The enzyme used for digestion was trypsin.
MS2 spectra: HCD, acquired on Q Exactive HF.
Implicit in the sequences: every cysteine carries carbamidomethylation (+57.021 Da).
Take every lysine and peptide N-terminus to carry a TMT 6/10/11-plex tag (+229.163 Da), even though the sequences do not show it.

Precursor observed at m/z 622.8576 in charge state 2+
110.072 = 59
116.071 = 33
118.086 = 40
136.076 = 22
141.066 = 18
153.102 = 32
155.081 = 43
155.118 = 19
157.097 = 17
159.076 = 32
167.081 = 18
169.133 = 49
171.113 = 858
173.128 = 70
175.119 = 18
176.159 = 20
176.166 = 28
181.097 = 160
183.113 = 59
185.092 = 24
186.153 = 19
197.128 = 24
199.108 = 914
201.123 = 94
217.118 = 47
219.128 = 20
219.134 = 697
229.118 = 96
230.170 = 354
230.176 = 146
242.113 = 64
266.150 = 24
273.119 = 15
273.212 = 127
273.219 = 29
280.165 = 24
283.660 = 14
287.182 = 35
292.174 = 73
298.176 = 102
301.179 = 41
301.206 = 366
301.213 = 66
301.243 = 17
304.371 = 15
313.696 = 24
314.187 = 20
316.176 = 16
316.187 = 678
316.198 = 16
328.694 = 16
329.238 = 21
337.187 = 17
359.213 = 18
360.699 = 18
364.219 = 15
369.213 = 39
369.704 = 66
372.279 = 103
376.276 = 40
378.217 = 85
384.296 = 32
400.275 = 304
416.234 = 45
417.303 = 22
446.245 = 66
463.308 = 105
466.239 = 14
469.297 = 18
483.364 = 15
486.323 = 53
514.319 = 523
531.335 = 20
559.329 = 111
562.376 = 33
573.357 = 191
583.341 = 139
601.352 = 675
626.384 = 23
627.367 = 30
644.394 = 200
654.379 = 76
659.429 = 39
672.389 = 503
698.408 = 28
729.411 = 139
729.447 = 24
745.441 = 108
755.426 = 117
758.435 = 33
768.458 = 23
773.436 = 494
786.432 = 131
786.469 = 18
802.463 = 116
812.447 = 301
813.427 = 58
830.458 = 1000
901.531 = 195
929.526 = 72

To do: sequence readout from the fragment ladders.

The precursor is at m/z 622.8576, its charge is 2+, and its neutral mass is 1243.701 Da.

y ions read from the C-terminal end; the starting point is water plus a proton (19.018):
y1 118.086: +99.068 = V
y2 219.134: +101.048 = T
y3 316.187: +97.053 = P
The gap from the last y ion to the whole peptide (MH+) is 928.52, which corresponds to a gap (residues unknown)

b series, N-terminal end first, starting from the mass of a proton (1.007):
b1 301.206: +300.199 = A with the terminal +229.16
b2 400.275: +99.069 = V
b3 514.319: +114.044 = N
b4 601.352: +87.033 = S
b5 672.389: +71.037 = A
b6 773.436: +101.047 = T
b7 830.458: +57.022 = G
b8 929.526: +99.068 = V
Whole peptide (MH+, less water) minus the last b ion: 297.17 = a gap (residues unknown)

Result: AVNSATGVPTV, 1243.698 Da (calculated).

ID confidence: confident, 99%
Peak labels: y1 = 118.09, y2 = 219.13, y3 = 316.19, b1 = 301.21, b2 = 400.28, b3 = 514.32, b4 = 601.35, b5 = 672.39, b6 = 773.44, b7 = 830.46, b8 = 929.53, y2-H2O = 201.12, y3-H2O = 298.18, b4-H2O = 583.34, b5-H2O = 654.38, b6-H2O = 755.43, b7-H2O = 812.45, b7-NH3 = 813.43, a1 = 273.21, a2 = 372.28, a3 = 486.32, a4 = 573.36, a5 = 644.39, a6 = 745.44, a7 = 802.46, a8 = 901.53, internal SA-H2O = 141.07, internal GV = 157.10, internal SA = 159.08, internal VP-CO = 169.13, internal PT-CO = 171.11, internal PT-H2O = 181.10, internal VP = 197.13, internal PT = 199.11, internal NSA = 273.12, tag ion = 230.17